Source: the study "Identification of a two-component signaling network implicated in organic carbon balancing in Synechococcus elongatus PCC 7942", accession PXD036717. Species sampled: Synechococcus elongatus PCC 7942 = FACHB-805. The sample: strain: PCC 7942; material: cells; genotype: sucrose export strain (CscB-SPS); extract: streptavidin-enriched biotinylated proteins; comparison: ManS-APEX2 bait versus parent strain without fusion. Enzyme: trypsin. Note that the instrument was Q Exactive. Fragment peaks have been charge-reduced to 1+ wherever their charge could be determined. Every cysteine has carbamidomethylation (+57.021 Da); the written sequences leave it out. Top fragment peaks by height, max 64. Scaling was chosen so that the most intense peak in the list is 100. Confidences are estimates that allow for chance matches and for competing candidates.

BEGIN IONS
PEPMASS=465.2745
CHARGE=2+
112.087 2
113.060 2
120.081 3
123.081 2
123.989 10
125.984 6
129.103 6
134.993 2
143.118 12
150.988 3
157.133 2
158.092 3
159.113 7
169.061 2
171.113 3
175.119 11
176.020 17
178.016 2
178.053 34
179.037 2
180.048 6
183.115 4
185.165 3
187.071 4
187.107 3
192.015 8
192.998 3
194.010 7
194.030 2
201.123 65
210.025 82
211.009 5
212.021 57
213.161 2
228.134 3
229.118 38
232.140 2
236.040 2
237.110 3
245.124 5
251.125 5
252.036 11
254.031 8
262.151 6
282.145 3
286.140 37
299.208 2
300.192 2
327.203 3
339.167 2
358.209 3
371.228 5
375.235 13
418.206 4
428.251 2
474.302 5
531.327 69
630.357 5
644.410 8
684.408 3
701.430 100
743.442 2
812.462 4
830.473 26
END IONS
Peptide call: VEGIGVISR
Match probability: 99%
Mods: none
Calculated mass: 928.5342 Da
Explained intensity: 57%
Cleavages seen: 8 of 8
From protein: NAD(P)H-quinone oxidoreductase subunit H (ndhH, Q31ME6)
Residues: 204-212
Annotation:
175.119	y1
262.151	y2
375.235	y3
474.302	y4
531.327	y5
644.410	y6
701.430	y7
830.473	y8
229.118	b2
286.140	b3
158.092	y1-NH3
245.124	y2-NH3
358.209	y3-NH3
684.408	y7-NH3
812.462	y8-H2O
201.123	a2
143.118	internal GI-CO
169.061	internal EG-H2O
171.113	internal GI
185.165	internal VI-CO
187.071	internal EG
213.161	internal VI
228.134	internal GIG
300.192	internal VIS
327.203	internal GIGV
112.087	imm R-NH3